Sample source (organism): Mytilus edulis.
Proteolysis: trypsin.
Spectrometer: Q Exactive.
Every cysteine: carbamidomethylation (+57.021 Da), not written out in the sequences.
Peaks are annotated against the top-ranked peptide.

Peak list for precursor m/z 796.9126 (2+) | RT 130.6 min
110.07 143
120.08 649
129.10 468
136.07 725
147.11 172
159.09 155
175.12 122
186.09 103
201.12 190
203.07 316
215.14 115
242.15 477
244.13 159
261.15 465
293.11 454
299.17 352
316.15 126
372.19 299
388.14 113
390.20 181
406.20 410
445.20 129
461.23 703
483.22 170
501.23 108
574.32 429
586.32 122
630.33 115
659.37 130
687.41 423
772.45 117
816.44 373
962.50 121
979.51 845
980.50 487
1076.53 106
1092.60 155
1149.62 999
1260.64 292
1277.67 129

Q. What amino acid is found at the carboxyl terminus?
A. Lysine (K)

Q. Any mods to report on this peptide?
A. Negative.

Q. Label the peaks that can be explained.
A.
y1 +K 147.11
y2 +N 261.15
y3 +E 390.20
y4 +A 461.23
y5 +L 574.32
y6 +L 687.41
y7 +E 816.44
y8 +Y 979.51
y9 +L 1092.60
y10 +G 1149.62
y11 +Q 1277.67
b2 +SD 203.07
b3 +I 316.15
b5 +QG 501.23
y1-H2O 129.10
y2-NH3 244.13
y3-H2O 372.19
y11-NH3 1260.64
y11-H2O++ 630.33
b5-H2O 483.22
internal-QG 186.09
internal-IQ 242.15
internal-YE 293.11
internal-IQG 299.17
internal-LYE 406.20
immonium Y 136.07

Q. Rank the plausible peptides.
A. SDIQGLYELLAENK [almost certain, 99%]